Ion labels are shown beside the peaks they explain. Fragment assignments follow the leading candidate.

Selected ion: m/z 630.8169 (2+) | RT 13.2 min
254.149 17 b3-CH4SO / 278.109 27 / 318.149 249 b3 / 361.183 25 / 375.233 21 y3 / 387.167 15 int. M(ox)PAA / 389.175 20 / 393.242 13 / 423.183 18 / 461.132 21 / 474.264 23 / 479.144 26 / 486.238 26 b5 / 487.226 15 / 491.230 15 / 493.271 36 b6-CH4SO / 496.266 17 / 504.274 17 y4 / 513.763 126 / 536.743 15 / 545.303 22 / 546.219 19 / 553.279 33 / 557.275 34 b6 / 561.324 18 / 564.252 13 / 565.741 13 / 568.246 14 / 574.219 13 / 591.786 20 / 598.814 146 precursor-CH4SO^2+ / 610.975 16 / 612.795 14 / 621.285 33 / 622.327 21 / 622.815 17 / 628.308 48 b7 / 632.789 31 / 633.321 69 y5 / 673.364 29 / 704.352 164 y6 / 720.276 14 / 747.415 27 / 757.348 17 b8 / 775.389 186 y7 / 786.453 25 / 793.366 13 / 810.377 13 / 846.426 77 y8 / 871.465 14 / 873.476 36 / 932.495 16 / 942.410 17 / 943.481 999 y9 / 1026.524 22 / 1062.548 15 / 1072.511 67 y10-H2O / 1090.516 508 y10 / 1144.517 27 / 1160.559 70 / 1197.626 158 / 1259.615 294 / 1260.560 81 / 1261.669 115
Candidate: GLM(ox)PAAAEESLR
Assignment confidence: confident
Lower-ranked matches: -
Matched intensity: 62%
Cleavages seen: 8 of 11
Protein: D-3-phosphoglycerate dehydrogenase (Amuc_0705, B2UQ07)
Protein positions: 374-385
Observed mass: 1259.619 Da

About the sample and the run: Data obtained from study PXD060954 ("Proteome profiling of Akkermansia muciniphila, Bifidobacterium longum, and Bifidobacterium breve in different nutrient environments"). The specimen is from Akkermansia muciniphila ATCC BAA-835. The sample: strain: ATCC BAA-835; treatment: monoculture; medium: BHI base medium; material: cell pellet; time: 24 h. Proteolysis was carried out with trypsin. The data come from timsTOF Pro.